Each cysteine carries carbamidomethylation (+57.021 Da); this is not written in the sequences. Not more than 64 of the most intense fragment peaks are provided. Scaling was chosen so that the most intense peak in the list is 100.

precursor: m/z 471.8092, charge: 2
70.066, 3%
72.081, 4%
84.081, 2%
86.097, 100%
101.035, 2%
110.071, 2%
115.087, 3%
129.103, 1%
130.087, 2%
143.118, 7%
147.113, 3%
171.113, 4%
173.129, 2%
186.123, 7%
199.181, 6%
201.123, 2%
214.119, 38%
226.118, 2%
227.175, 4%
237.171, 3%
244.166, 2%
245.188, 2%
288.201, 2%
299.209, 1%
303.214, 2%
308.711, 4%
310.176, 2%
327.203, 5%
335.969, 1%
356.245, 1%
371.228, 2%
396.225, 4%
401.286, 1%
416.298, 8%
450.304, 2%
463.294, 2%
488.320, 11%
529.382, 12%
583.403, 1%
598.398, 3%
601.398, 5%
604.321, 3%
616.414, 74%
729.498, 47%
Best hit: (carb)-GLLSILRK
Estimated probability: 0.85
Alternative assignments: none
Modifications: carbamylation on the N-terminus | Chemical formula: C42H79N13O11 | Calculated monoisotopic mass: 941.6022 Da | Error: +1.7 ppm | Share of listed intensity explained: 84% | Bond coverage: 7 of 7 | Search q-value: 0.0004 | Protein's organism: Rattus norvegicus | Observed mass: 941.604 Da | Order not fixed by the main ion series: none
Annotated peaks: y1 147.113, y2 303.214, y3 416.298, y4 529.382, y5 616.414, y5^2+ 308.711, y6 729.498, b1 101.035, b2 214.119, b3 327.203, y1-H2O 129.103, y1-NH3 130.087, y5-H2O 598.398, y6-H2O^2+ 356.245, b4-H2O 396.225, a2 186.123, a3 299.209, precursor-NH3^2+ 463.294, int(LS-CO) 173.129, int(LL-CO) 199.181, int(LS) 201.123, int(LL) 227.175, K-NH3 immonium 84.081, L/I immonium 86.097

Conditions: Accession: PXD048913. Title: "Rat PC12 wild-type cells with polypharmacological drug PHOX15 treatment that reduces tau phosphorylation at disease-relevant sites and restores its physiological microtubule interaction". Biological source: Rattus norvegicus. Protease: trypsin. The mass spectrometer was Q Exactive.